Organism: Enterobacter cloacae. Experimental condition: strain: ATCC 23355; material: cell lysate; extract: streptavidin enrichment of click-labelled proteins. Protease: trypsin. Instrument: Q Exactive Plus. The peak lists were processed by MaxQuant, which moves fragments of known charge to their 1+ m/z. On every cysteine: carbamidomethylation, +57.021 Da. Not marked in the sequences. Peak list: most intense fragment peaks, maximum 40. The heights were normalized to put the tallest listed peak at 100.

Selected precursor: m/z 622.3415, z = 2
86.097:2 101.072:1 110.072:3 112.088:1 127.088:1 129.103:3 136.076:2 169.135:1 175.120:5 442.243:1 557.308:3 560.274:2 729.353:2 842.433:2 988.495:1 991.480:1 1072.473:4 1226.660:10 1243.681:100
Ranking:
#1 RVTENELVQR	probable
Modifications: none
Molecular formula: C51H90N18O18
Share of listed intensity explained: 79%
Bonds covered: 4 of 9
Source protein: CDP-diacylglycerol pyrophosphatase (cdh, Q9Z6C1)
Position in protein: 177-186
Stretches of unproven order: R1-V2, T3-E6, V8-Q9
Ions assigned: 175.120 y1, 988.495 y8, 729.353 b6, 842.433 b7, 1243.681 precursor, 86.097 imm. L/I, 101.072 imm. Q, 112.088 imm. R-NH3